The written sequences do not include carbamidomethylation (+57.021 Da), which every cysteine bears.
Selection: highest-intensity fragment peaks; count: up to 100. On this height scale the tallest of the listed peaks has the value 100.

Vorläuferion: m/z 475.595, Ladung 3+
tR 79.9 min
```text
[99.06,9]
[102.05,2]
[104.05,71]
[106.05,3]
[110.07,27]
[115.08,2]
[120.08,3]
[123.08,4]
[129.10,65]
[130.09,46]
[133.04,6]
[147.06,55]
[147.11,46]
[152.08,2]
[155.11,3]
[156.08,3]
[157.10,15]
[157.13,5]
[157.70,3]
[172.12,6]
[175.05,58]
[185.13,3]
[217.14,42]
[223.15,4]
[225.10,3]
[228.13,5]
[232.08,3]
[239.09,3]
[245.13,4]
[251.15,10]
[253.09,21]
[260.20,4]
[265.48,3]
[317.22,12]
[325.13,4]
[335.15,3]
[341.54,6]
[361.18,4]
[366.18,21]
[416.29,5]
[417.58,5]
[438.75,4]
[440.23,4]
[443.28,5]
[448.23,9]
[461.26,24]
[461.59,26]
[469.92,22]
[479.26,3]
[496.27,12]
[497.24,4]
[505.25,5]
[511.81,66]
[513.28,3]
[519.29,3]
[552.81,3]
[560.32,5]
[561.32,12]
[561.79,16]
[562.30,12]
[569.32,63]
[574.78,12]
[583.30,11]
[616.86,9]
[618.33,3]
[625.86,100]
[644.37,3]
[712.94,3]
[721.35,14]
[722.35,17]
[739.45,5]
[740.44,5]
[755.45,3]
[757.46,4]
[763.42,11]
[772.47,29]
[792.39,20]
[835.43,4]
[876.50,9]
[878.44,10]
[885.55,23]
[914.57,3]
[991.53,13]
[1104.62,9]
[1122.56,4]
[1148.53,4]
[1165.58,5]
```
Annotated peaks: y1 at 147.11 | y2 at 260.20 | y3 at 317.22 | y4 at 416.29 | y7 at 772.47 | y8 at 885.55 | y8 2+ at 443.28 | y9 2+ at 511.81 | y9 3+ at 341.54 | y10 2+ at 569.32 | y11 2+ at 625.86 | y11 3+ at 417.58 | b1 at 175.05 | b8 2+ at 505.25 | b10 at 1165.58 | b10 2+ at 583.30 | y1-H2O at 129.10 | y1-NH3 at 130.09 | y7-NH3 at 755.45 | y10-H2O 2+ at 560.32 | y11-H2O 2+ at 616.86 | b10-NH3 2+ at 574.78 | a1 at 147.06 | precursor-NH3 3+ at 469.92 | internal VG at 157.10 | internal IA-CO at 157.13 | internal IA at 185.13 | internal HI-CO at 223.15 | internal DH-CO at 225.10 | internal HI at 251.15 | internal DH at 253.09 | internal LDH at 366.18 | Imm-E at 102.05 | Imm-M at 104.05 | Imm-H at 110.07
Candidates:
#1 (carb)-MLDHIAREVGLK [very strong]
Mods: carbamylation on the N-terminus | Theoretical neutral mass: 1423.7606 Da | Share of listed intensity explained: 68% | Cleavages seen: 9 of 11 | Protein's organism: Homo sapiens | Measured neutral mass: 1423.763 Da | Stretches of unproven order: A6-E8

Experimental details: Material from Homo sapiens was analysed. Digested with trypsin. Ion dissociation was performed by HCD.